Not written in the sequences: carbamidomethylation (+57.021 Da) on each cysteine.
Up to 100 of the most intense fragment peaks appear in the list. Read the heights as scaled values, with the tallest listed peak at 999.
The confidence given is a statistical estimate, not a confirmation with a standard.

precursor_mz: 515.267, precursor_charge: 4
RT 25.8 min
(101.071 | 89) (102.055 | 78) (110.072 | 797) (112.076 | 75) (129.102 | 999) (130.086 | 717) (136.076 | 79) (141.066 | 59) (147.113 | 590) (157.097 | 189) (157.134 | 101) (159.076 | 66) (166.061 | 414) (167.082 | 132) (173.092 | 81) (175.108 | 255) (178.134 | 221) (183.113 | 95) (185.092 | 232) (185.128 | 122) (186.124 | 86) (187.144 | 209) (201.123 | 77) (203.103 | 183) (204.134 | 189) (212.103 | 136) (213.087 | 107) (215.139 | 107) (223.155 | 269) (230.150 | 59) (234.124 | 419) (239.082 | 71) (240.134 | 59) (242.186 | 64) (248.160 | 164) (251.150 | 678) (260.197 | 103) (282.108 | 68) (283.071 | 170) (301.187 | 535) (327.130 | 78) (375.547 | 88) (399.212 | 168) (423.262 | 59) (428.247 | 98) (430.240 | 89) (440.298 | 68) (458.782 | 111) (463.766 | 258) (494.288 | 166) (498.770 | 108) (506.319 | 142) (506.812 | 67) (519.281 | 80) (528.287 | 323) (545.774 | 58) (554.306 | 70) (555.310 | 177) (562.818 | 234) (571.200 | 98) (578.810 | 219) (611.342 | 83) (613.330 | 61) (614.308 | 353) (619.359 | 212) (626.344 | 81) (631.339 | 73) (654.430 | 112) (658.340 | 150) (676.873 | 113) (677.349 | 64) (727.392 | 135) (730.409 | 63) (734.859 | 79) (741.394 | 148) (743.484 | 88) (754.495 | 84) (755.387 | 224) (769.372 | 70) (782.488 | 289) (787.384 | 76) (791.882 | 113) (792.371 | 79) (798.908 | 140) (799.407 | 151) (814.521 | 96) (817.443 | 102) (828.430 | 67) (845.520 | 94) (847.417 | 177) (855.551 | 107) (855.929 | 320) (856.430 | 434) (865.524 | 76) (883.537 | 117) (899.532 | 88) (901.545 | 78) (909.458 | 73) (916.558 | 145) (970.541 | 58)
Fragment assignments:
147.113 → y(1) +K
260.197 → y(2) +L
494.288 → y(8)^2+
562.818 → y(9)^2+ +H
375.547 → y(9)^3+
619.359 → y(10)^2+ +I
676.873 → y(11)^2+ +D
741.394 → y(12)^2+ +E
798.908 → y(13)^2+ +D
855.929 → y(14)^2+ +N
251.150 → b(2) +LH
129.102 → y(1)-H2O
130.086 → y(1)-NH3
242.186 → y(2)-H2O
970.541 → y(8)-NH3
554.306 → y(9)-NH3^2+
847.417 → y(14)-NH3^2+
223.155 → a(2)
327.130 → internal PND
571.200 → internal PNDED
102.055 → imm E
110.072 → imm H
799.407 → y(13)^2+ isotope
856.430 → y(14)^2+ isotope
Rank 1: LHPNDEDIHTANERRLK
Match probability: 0.99
PTMs: none; Monoisotopic mass: 2057.0402 Da; Intensity explained: 40%; Bonds covered: 10 of 16; From protein: Argininosuccinate lyase (Asl, Q91YI0); Location: 81-97; Species: Mus musculus

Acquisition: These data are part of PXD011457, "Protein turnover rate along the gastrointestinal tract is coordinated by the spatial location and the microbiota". Sample species: Mus musculus. Conditions of this sample: fraction: SAX fraction pH 11. Digestion was done with trypsin. Peptide fragmentation: HCD.